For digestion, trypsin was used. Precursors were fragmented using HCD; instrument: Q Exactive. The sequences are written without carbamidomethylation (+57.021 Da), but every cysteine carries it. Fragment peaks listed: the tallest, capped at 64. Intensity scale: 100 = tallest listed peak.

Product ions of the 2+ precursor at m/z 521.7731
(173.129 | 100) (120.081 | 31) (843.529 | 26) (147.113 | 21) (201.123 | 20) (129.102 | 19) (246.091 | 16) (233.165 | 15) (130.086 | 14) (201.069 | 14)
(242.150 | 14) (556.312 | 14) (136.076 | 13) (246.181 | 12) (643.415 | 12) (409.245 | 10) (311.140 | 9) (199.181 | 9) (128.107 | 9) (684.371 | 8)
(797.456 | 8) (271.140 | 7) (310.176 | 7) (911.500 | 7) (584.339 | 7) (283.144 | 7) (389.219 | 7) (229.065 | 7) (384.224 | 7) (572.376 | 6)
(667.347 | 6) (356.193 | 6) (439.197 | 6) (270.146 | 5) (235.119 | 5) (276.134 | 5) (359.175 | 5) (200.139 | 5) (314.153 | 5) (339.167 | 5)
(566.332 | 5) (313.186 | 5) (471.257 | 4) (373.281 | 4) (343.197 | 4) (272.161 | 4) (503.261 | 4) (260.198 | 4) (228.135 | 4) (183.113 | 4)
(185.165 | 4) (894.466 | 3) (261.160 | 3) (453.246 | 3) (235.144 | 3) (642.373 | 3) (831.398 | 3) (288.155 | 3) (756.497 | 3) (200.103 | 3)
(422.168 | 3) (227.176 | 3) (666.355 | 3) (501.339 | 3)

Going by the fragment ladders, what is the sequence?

Precursor at m/z 521.7731 and 2+, hence neutral mass 1041.532 Da.

Here is the y series, read from the C-terminus and starting from water plus a proton (19.018):
y1 147.113: +128.095 = K
y2 246.181: +99.068 = V
y3 409.245: +163.064 = Y
y4 556.312: +147.067 = F
y5 684.371: +128.059 = Q
y6 797.456: +113.085 = L/I
y7 911.500: +114.044 = N
From: last y ion; to: whole peptide (MH+); difference: 131.04 = M

Reading the b ions from the N-terminus, with a proton (1.007) as the start:
b2 246.091: +245.084 = maybe M + N; order not shown
b3 359.175: +113.084 = L/I

Match = MNLQFYVK, mass (calc.) = 1041.532 Da. Note that the steps do not separate L from I.

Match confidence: 99%
Peak identities:
120.081: imm. F
129.102: y1-H2O
130.086: y1-NH3
136.076: imm. Y
147.113: y1
229.065: b2-NH3
246.091: b2
246.181: y2
270.146: y4-NH3²⁺
356.193: NLQ internal
359.175: b3
389.219: LQF internal
409.245: y3
439.197: QFY internal
503.261: NLQF internal
556.312: y4
667.347: y5-NH3
684.371: y5
797.456: y6
894.466: y7-NH3
911.500: y7